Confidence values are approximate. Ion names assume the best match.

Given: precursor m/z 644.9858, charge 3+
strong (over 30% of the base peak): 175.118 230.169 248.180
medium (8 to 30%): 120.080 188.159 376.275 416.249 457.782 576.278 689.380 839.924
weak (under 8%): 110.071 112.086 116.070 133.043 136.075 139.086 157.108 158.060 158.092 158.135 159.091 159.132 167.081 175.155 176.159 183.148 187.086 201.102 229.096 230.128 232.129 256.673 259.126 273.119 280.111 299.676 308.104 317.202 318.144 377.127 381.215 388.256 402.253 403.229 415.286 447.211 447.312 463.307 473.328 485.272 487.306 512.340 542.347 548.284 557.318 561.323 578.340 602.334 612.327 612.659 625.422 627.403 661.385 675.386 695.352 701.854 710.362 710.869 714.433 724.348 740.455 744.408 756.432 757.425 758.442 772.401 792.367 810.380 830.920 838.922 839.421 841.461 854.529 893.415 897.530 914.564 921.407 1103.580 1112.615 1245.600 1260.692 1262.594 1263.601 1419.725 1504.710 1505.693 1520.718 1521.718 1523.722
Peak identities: 175.118: y1, 403.229: y3, 914.564: y6, 457.782: y6^2, 416.249: b1, 576.278: b2, 157.108: y1-H2O, 158.092: y1-NH3, 273.119: y2-NH3, 897.530: y6-NH3, 1112.615: y8-H3PO4, 1419.725: y10-H3PO4, 710.362: y10-H3PO4^2, 792.367: b4-H3PO4, 921.407: b5-H3PO4, 388.256: a1, 548.284: a2, 695.352: a3, 612.327: precursor-H3PO4^3, 512.340: PGK[TMT6plex] internal, 625.422: PGK[TMT6plex]L internal, 112.086: imm. R-NH3, 120.080: imm. F, 133.043: imm. C(cam), 159.091: imm. W, 230.169: tag ion, 710.869: y10-H3PO4^2+i
Candidates, best first:
#1 [TMT6plex]-WC[Carbamidomethyl]FS[Phospho]EPGK[TMT6plex]LDR (99%)
Modifications: a TMT 6/10/11-plex tag on the N-terminus, carbamidomethylation on C2, phosphorylation on S4 and a TMT 6/10/11-plex tag on K8 | Formula: C78[13C]8H132N19[15N]2O25PS | Precursor error: -0.8 ppm | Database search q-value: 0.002 | From protein: Protein Shroom1 (SHROOM1, Q2M3G4) | Residues: 221-231 | Observed mass: 1931.936 Da

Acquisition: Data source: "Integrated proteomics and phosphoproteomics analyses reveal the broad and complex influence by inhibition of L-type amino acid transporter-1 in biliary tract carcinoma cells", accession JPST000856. Sample source (organism): Homo sapiens. Conditions of this sample: strain: KKU-213; material: biliary tract cancer cells; extract: IMAC phosphopeptide enrichment. The peptides result from digestion with trypsin. Acquisition instrument: Q Exactive.